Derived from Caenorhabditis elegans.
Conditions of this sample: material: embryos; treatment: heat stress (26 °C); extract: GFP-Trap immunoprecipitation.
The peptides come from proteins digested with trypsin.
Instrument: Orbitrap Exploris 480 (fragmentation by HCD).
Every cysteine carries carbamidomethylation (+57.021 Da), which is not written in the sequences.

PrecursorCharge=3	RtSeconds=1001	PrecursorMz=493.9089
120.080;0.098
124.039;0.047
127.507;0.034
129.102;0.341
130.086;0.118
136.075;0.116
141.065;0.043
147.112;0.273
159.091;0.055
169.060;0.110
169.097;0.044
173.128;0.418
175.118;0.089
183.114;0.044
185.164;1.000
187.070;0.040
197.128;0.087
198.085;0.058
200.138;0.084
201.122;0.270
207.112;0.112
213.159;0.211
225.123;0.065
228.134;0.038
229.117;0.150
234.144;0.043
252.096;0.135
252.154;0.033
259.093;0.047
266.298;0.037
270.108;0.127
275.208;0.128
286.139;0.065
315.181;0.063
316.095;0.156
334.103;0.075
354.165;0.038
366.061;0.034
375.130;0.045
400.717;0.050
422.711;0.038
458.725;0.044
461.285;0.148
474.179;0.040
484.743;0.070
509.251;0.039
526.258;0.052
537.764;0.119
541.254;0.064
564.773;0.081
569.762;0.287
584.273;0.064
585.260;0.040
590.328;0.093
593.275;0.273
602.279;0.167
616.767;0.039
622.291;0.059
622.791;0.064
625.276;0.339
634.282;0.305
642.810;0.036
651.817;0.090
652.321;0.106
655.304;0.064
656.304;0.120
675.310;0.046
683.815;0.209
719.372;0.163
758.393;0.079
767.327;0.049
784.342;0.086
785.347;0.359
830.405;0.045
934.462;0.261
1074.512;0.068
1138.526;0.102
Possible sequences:
- IVEGM[+15.9949]SQEEWKK, confident
Modified residues: oxidation on M5
Matched intensity: 61%
Cleavages seen: 10 of 11
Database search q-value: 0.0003
Protein match: Small Nuclear RNA (snRNA) Associated protein (sna-2, Q94050)
Protein positions: 466-477
Taxon: Caenorhabditis elegans
Observed mass: 1478.705 Da
Residues whose order the peaks leave open: S6-Q7
Assigned peaks:
147.112 y1
275.208 y2
461.285 y3
590.328 y4
719.372 y5
934.462 y7
541.254 y8^2
1138.526 y9
569.762 y9^2
634.282 y10^2
683.815 y11^2
213.159 b2
129.102 y1-H2O
130.086 y1-NH3
830.405 y6-NH3
458.725 y7-H2O^2
509.251 y8-CH4SO^2
1074.512 y9-CH4SO
537.764 y9-CH4SO^2
625.276 y10-H2O^2
651.817 y11-CH4SO^2
675.310 y11-NH3^2
185.164 a2
169.060 internal-EG-H2O
187.070 internal-EG
201.122 internal-VE-CO
229.117 internal-VE
259.093 internal-EE
286.139 internal-VEG
315.181 internal-WK
316.095 internal-EGM[+15.9949]-H2O
334.103 internal-EGM[+15.9949]
474.179 internal-SQEE
159.091 imm. W
652.321 y11-CH4SO^2 isotope